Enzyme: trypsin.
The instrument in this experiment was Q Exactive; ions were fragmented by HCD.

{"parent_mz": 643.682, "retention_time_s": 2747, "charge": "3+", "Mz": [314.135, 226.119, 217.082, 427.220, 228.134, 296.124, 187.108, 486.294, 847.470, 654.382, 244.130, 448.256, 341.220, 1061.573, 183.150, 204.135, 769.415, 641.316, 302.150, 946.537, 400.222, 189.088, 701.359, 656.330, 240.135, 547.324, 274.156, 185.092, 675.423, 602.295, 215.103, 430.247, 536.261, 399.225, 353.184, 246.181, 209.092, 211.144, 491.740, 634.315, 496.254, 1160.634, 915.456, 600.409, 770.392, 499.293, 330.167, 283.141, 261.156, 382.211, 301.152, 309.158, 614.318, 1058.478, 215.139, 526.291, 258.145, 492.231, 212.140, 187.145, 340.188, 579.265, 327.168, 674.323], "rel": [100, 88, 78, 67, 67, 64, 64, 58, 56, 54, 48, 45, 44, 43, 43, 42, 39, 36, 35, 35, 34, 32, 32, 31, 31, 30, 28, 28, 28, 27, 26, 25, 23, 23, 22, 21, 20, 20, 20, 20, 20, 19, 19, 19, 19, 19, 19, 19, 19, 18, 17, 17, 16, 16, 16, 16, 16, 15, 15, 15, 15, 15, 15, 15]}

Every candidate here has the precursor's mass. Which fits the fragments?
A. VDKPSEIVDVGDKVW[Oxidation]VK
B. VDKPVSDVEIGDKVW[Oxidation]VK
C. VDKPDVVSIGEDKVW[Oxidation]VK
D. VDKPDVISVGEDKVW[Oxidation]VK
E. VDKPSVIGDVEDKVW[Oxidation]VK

Option: A; peptide: VDKPSEIVDVGDKVW[Oxidation]VK. The b and y ion matches total 11 for A, 6 for B, 5 for C, 5 for D and 5 for E.

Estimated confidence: 90%
Assigned peaks: a2 187.108 | b2 215.103 | y2 246.181 | internal PSE-H2O 296.124 | internal GDK 301.152 | internal PSE 314.135 | internal SEI 330.167 | internal VGDK 400.222 | internal PSEI 427.220 | y3-H2O 430.247 | y3 448.256 | internal PSEIV 526.291 | y4 547.324 | internal PSEIVD 641.316 | b6 656.330 | y5 675.423 | b7 769.415 | y7 847.470 | y8 946.537 | y9 1061.573 | y10 1160.634